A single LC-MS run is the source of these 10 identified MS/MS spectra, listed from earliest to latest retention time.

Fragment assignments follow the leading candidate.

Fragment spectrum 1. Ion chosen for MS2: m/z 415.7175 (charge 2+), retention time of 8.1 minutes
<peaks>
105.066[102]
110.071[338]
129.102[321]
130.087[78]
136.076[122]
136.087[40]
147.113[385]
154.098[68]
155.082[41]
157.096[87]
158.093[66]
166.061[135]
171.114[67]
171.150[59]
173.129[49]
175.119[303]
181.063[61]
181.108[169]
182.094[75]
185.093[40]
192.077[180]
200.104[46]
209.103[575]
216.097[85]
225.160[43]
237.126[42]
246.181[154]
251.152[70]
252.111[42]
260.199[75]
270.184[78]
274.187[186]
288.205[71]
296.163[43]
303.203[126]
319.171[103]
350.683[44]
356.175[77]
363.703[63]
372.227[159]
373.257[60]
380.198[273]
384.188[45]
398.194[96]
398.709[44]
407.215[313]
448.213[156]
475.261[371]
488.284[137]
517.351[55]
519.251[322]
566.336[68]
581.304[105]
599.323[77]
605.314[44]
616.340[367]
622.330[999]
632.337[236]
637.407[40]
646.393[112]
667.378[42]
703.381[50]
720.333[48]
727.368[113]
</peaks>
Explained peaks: y1 +R (175.12), y5 (475.26), y6 +F (622.33), y7++ +H (380.20), b2 +AH (209.10), b3 +F (356.18), y1-NH3 (158.09), a2 (181.11), imm(H) (110.07)
Peptide call: AHFGATAR
Conf.: confident, 98%
Calculated monoisotopic mass: 829.4195 Da; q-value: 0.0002; Species: Akkermansia muciniphila

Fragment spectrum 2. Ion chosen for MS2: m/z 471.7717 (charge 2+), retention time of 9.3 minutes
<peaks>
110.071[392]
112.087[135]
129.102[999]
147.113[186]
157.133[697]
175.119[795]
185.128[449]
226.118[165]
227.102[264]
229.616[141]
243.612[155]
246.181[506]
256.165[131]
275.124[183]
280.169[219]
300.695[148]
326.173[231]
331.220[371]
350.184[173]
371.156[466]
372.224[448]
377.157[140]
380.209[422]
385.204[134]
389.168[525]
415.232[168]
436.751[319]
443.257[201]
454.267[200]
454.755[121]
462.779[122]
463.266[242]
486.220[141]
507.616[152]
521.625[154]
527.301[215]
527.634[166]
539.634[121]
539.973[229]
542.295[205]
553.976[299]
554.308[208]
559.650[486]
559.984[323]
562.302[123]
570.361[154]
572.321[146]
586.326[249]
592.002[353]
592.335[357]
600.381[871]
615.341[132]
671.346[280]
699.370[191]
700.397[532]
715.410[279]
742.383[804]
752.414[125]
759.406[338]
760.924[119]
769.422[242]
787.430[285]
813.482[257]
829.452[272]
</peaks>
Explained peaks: y1 +R (175.12), y5 (600.38), y5++ (300.70), y6 +D (715.41), y7 +N (829.45), y7++ (415.23), imm(R-NH3) (112.09)
Peptide call: INDPSKIR
Conf.: probable, 90%
Calculated monoisotopic mass: 941.5294 Da; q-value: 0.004; Species: Akkermansia muciniphila
Another precursor seems to contribute: KLSGIAPQK (2+), giving y1 (147.11), y3 (372.22), b6 (570.36), y7 (700.40), y8 (813.48)

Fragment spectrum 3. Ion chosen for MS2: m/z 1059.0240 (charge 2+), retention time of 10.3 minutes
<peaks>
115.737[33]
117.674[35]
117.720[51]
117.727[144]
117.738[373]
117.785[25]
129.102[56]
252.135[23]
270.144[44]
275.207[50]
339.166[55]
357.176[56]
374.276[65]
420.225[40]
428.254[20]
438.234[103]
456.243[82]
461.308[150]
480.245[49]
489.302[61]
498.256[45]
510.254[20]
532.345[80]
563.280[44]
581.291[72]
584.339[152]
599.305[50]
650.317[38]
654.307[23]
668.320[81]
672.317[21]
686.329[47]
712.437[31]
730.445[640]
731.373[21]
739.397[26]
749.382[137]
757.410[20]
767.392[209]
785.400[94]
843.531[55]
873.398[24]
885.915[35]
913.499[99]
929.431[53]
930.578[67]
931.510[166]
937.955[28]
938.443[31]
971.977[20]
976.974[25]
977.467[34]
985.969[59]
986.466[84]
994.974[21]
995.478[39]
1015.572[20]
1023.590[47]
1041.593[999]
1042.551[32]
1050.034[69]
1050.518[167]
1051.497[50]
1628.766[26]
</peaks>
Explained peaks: y5 (489.30), y18++ (937.96), b4 (428.25), b9 (873.40), b15 (1628.77), b17++ +AA (885.92), b18++ +S (929.43), b19++ +L (985.97), y1-H2O (129.10), b19-H2O++ (976.97), b19-NH3++ (977.47), precursor-H2O++ (1050.03), precursor-NH3++ (1050.52), b19++ 13C (986.47)
Peptide call: NKKGGGSEDRQPMQDAASLK
Conf.: probable, 90%
Calculated monoisotopic mass: 2116.0331 Da; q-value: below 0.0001; Species: Akkermansia muciniphila

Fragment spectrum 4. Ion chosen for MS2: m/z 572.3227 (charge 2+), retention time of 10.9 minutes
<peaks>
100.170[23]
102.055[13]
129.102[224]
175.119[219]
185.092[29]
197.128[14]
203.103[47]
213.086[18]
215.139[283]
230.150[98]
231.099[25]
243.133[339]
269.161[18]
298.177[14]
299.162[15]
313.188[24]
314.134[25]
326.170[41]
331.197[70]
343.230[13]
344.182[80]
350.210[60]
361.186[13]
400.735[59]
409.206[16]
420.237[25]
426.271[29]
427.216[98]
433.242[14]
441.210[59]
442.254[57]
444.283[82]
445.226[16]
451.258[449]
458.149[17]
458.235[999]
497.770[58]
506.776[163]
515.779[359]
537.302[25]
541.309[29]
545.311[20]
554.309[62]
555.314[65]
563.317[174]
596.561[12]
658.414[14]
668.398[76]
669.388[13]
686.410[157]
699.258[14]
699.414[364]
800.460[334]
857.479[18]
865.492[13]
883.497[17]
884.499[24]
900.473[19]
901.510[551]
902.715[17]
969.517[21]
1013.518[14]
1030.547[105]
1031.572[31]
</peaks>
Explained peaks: y1 +R (175.12), y3 +AD (361.19), y4 +P (458.24), y6 +KI (699.41), y6++ (350.21), y7 +T (800.46), y7++ (400.74), y8 +T (901.51), y8++ (451.26), y9 +E (1030.55), y9++ (515.78), b2 +IE (243.13), b3 +T (344.18), b4 +T (445.23), b6 +KI (686.41), b9 +PAD (969.52), y4-NH3 (441.21), y8-H2O (883.50), y8-H2O++ (442.25), y9-NH3 (1013.52), y9-H2O++ (506.78), b3-H2O (326.17), b4-H2O (427.22), b5-H2O (555.31), b6-H2O (668.40), b6-NH3 (669.39), a2 (215.14), a6 (658.41), precursor-H2O++ (563.32), internal TT-H2O (185.09), internal TT (203.10), internal ET-H2O (213.09), internal TK (230.15), internal ET (231.10), internal TTK-H2O (313.19), internal TTK (331.20), internal TTKI (444.28), imm(E) (102.06)
Peptide call: IETTKIPADR
Conf.: confident, 99%
Calculated monoisotopic mass: 1142.6295 Da; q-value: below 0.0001; Species: Akkermansia muciniphila

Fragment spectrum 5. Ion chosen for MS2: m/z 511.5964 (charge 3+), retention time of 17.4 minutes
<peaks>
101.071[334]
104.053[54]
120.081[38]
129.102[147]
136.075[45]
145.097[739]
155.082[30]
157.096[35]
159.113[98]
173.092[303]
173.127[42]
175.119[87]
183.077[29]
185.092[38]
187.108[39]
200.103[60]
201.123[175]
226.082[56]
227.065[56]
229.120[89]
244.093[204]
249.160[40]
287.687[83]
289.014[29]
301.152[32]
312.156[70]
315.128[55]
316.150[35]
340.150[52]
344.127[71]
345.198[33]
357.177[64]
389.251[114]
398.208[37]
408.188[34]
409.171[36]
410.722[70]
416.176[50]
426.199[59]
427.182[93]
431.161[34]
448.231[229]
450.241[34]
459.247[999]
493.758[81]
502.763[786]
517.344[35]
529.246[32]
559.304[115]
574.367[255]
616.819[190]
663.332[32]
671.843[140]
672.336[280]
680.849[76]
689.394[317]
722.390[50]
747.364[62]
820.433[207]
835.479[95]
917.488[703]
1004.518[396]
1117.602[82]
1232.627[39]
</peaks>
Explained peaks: y1 +R (175.12), y3 +TL (389.25), y4 +K (517.34), y5 +G (574.37), y5++ (287.69), y6 +D (689.39), y6++ (345.20), y7 +M (820.43), y7++ (410.72), y8 +P (917.49), y8++ (459.25), y9 +S (1004.52), y9++ (502.76), y10 +I (1117.60), y10++ (559.30), y11 +D (1232.63), y11++ (616.82), y12++ +Q (680.85), b2 +TA (173.09), b3 +Q (301.15), b4 +D (416.18), y8-H2O++ (450.24), y9-H2O++ (493.76), y12-H2O++ (671.84), y12-NH3++ (672.34), b2-H2O (155.08), a2 (145.10), internal SP-CO (157.10), internal IS-CO (173.13), internal SP (185.09), internal AQ (200.10), internal IS (201.12), internal DI (229.12), internal QD (244.09), internal AQD (315.13), internal DIS (316.15), internal PMD (344.13), internal QDI (357.18), internal SPMD (431.16), internal PMDGK (529.25), imm(Q) (101.07), imm(M) (104.05)
Peptide call: TAQDISPMDGKTLR
Conf.: confident, 99%
Calculated monoisotopic mass: 1531.7664 Da; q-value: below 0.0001; Species: Akkermansia muciniphila

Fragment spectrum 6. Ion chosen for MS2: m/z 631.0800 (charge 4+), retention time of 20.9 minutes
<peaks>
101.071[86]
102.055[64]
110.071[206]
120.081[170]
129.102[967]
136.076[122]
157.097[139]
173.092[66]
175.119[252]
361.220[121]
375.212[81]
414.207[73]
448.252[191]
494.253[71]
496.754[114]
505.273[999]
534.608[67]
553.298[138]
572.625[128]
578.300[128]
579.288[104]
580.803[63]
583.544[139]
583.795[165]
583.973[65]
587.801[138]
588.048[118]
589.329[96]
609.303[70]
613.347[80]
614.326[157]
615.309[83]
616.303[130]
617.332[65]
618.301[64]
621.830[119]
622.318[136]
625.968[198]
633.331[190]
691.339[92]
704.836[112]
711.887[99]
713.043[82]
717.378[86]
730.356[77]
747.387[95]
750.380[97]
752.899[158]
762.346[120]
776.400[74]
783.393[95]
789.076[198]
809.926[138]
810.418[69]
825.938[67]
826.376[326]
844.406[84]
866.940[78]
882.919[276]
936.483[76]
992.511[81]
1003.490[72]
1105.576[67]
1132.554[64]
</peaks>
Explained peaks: y1 +R (175.12), y3 +SV (361.22), y4 +S (448.25), y5 +G (505.27), y6 +Q (633.33), y10 (1003.49), y18++ (936.48), y20+++ +HK (713.04), y22+++ +PM (789.08), b2 +GV (157.10), y6-NH3 (616.30), y7-NH3 (730.36), a2 (129.10), internal PMHK (494.25), imm(Q) (101.07), imm(E) (102.06), imm(H) (110.07)
Peptide call: GVPMHKALANEIKEAANNQGSSVR
Conf.: confident, 99%
Calculated monoisotopic mass: 2520.2867 Da; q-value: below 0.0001; Species: Akkermansia muciniphila

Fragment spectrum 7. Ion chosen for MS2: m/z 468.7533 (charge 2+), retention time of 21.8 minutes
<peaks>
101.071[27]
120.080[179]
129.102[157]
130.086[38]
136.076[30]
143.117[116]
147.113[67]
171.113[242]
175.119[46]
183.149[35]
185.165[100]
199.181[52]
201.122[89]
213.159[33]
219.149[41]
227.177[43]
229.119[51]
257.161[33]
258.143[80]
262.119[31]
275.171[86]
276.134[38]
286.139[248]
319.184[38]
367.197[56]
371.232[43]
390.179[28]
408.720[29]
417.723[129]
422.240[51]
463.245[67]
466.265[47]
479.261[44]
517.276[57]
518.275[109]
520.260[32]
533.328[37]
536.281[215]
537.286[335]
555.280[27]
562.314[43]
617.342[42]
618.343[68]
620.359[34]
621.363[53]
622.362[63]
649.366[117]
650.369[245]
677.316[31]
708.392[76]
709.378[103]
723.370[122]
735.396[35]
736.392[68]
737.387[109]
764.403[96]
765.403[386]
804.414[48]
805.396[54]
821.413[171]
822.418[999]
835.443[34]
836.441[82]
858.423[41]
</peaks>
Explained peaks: y1 +K (147.11), y3 +GY (367.20), y4 +V (466.27), y6 +EL (708.39), b2 +LD (229.12), y1-H2O (129.10), y1-NH3 (130.09), a2 (201.12), imm(Y) (136.08)
Peptide call: LDELVGYK
Conf.: probable, 90%
Calculated monoisotopic mass: 935.4964 Da; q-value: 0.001; Species: Akkermansia muciniphila

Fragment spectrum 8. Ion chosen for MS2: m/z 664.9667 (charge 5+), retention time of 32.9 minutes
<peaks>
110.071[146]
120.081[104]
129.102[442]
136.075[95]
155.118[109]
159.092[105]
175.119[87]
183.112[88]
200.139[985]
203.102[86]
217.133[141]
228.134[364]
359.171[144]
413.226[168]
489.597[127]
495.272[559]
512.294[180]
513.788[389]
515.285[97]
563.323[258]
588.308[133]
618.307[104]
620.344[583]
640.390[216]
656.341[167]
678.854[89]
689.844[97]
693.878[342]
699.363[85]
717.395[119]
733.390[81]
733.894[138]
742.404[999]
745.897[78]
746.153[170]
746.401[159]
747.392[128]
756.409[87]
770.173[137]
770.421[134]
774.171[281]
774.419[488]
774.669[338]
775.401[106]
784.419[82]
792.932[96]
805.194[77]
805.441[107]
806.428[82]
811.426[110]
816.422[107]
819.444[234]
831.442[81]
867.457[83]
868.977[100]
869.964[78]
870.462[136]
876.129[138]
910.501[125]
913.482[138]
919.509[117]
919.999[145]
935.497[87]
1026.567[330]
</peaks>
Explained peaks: y1 +R (175.12), y3 +HT (413.23), y4 +V (512.29), y5 +K (640.39), y9 (1026.57), y9++ (513.79), y10++ +V (563.32), y11++ +N (620.34), y12++ +F (693.88), y13++ +P (742.40), y13+++ (495.27), y14++ +T (792.93), y17++ +ADV (935.50), y24+++ (913.48), b2 +NI (228.13), b14++ (819.44), b15++ +V (868.98), b16++ +T (919.51), y13-NH3++ (733.89), y14-NH3++ (784.42), b16-H2O++ (910.50), a2 (200.14), internal PFN (359.17), imm(H) (110.07), imm(F) (120.08)
Peptide call: NIINKIEQEQLKADVTPFNVGDTIKVHTR
Conf.: confident, 99%
Calculated monoisotopic mass: 3319.7888 Da; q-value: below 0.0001; Species: Akkermansia muciniphila

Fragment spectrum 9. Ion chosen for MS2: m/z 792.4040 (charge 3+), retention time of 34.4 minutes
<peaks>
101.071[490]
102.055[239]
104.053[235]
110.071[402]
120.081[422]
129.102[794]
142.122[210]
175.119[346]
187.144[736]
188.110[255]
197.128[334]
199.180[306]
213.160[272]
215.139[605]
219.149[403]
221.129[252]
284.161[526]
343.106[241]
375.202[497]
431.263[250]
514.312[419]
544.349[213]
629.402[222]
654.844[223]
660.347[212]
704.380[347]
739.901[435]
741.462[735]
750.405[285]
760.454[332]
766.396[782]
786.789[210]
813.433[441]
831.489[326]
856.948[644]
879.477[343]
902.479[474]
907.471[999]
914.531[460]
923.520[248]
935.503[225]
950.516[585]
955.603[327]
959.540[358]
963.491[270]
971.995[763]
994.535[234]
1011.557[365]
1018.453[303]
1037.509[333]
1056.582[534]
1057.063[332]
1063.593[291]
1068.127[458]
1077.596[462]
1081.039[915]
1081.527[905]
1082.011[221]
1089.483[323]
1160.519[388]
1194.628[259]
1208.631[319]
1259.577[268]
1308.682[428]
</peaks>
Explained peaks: y4 (514.31), y6 +HD (766.40), y7 +I (879.48), y8 +A (950.52), y9 +L (1063.59), y10 +M (1194.63), y11 +N (1308.68), y11++ (654.84), y12++ +V (704.38), y13++ +A (739.90), y14++ +F (813.43), y15++ +S (856.95), y16++ +T (907.47), y17++ +E (972.00), y18++ +M (1037.51), y19++ +S (1081.04), b2 +LT (215.14), y1-H2O (129.10), b2-H2O (197.13), b3-H2O (284.16), a2 (187.14), imm(E) (102.06), imm(M) (104.05), imm(H) (110.07), imm(F) (120.08)
Peptide call: LTSMETSFAVNMLAIHDNRPK
Conf.: confident, 99%
Calculated monoisotopic mass: 2374.1773 Da; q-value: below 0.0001; Species: Akkermansia muciniphila
Another precursor seems to contribute: FVQMYGDVVLGVQK (2+), giving b3 (375.20), y4 (431.26), y5 (544.35), y9 (914.53), y10 (1077.60), y11 (1208.63)

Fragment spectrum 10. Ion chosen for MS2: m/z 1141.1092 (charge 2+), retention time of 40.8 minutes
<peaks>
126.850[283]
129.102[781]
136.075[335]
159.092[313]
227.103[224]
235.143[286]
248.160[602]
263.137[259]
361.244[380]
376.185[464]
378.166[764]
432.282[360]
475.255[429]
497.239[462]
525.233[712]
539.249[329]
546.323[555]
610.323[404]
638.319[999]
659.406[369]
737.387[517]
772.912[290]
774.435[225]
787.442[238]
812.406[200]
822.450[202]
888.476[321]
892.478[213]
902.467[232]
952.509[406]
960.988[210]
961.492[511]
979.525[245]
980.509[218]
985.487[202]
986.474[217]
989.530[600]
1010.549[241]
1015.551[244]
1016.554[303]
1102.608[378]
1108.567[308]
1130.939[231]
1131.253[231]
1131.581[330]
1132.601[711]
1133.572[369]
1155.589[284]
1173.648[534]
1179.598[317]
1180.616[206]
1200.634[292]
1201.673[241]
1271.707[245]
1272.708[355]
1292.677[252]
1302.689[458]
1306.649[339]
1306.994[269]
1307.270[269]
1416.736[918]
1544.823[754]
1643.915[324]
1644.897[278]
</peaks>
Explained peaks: y2 +TK (248.16), y3 +L (361.24), y4 +A (432.28), y5 +N (546.32), y6 +I (659.41), y7 +D (774.44), y8 +N (888.48), y9 +T (989.53), y10 +L (1102.61), y11 +A (1173.65), y12 +E (1302.69), y13 +N (1416.74), y14 +K (1544.82), y14++ (772.91), y15++ +V (822.45), b2 +YV (263.14), b3 +D (378.17), b4 +F (525.23), b5 +L (638.32), b6 +V (737.39), b8 +KN (979.53), b9 +E (1108.57), b10 +A (1179.60), b11 +L (1292.68), b17++ (960.99), y1-H2O (129.10), a2 (235.14), a4 (497.24), a5 (610.32), precursor-NH3++ (1132.60), internal DFL (376.19), internal VDFL (475.26), imm(Y) (136.08)
Peptide call: YVDFLVKNEALTNDINALTK
Conf.: confident, 99%
Calculated monoisotopic mass: 2280.2002 Da; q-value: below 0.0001; Species: Akkermansia muciniphila

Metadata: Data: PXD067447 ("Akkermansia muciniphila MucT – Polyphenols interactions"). Species sampled: Akkermansia muciniphila ATCC BAA-835. Experimental condition: strain: MucT (ATCC BAA-835); material: cells; medium: basal medium; treatment: vehicle control; time: 21 h. enzyme=trypsin. Acquisition: HCD on Orbitrap Exploris 480.